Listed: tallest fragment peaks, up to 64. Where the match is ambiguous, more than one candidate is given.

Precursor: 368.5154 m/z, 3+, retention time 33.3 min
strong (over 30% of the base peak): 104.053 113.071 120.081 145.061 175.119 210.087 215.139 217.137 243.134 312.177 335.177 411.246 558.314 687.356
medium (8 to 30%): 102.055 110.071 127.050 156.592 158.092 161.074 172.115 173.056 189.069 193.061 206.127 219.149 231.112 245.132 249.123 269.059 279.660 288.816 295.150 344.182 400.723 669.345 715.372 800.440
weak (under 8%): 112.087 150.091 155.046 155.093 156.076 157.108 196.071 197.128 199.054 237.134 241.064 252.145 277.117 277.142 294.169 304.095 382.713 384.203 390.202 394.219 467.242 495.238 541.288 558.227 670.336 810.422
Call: DGMLEFVHR
Certainty: 99%
Next best: n/a
Molecular formula: C48H74N14O14S
Mass error: +1.3 ppm
Intensity explained: 82%
Cleavages seen: 7 of 8
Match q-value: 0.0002
Species: Salmo salar
Neutral mass: 1102.524 Da
Fragment assignments: 558.314 y4, 104.053 Imm-M, 175.119 y1, 312.177 y2, 687.356 y5, 215.139 LE-CO internal, 335.177 y5-H2O^2, 411.246 y3, 217.137 ML-CO internal, 243.134 LE internal, 120.081 Imm-F, 145.061 a2, 110.071 Imm-H, 156.592 y2^2, 173.056 b2, 279.660 y4^2, 800.440 y6, 161.074 GM-CO internal, 400.723 y6^2, 344.182 y5^2, 206.127 y3^2, 249.123 EF-CO internal, 189.069 GM internal, 102.055 Imm-E, 295.150 y2-NH3, 669.345 y5-H2O, 158.092 y1-NH3, 245.132 ML internal, 294.169 y2-H2O, 304.095 b3, 541.288 y4-NH3, 237.134 VH internal, 390.202 LEF internal, 670.336 y5-NH3, 384.203 FVH internal, 112.087 Imm-R-NH3, 277.117 EF internal, 157.108 y1-H2O, 394.219 y3-NH3, 155.046 b2-H2O

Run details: Organism: Salmo salar. The sample: material: blood serum. The proteins underwent trypsin digestion. The spectra come from Q Exactive, and fragmentation was by HCD.